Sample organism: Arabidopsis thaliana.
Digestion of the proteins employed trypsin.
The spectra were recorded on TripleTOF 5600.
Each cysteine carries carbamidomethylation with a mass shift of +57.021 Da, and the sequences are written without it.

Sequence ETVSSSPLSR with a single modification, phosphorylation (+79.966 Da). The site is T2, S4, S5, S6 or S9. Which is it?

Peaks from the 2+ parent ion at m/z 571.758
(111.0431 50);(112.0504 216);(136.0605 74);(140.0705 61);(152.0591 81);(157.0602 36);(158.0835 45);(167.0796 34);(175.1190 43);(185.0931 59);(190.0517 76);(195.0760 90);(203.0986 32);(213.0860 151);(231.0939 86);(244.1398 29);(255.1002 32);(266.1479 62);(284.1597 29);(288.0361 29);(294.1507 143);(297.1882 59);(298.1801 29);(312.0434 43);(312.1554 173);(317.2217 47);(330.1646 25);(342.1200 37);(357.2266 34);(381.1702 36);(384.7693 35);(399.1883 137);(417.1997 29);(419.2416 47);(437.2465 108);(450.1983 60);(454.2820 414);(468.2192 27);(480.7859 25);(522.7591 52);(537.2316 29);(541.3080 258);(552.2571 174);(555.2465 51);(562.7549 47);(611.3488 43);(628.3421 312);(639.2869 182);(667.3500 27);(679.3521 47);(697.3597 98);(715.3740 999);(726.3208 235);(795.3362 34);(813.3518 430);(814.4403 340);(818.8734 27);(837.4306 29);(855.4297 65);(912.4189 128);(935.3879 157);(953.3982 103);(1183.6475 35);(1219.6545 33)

site: S9 | peptide: ETVSSSPLS[Phospho]R. The signal assigned to y2 at 342.1200 and y4 at 552.2571 is compatible with S9 and not with S6. For y2 at 342.1200, y4 at 552.2571 and y5 at 639.2869, S9 gives a match and placement on S5 gives none. When tested against y4 at 552.2571, y5 at 639.2869 and y6 at 726.3208, the placement at S9 holds and the placement at S4 does not.

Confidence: 99%
Ions assigned: y1 175.12, internal SP 185.09, b2-18 213.09, b2 231.09, y2-98 244.14, b3-18 312.16, b3 330.16, y2 342.12, y3-98 357.23, b4-18 399.19, b4 417.20, y4-98 454.28, y5-98 541.31, y4 552.26, precursor-18^2 562.75, y6-98 628.34, y5 639.29, y7-98 715.37, y6 726.32, y7-18 795.34, y7 813.35, y8-98 814.44, y8 912.42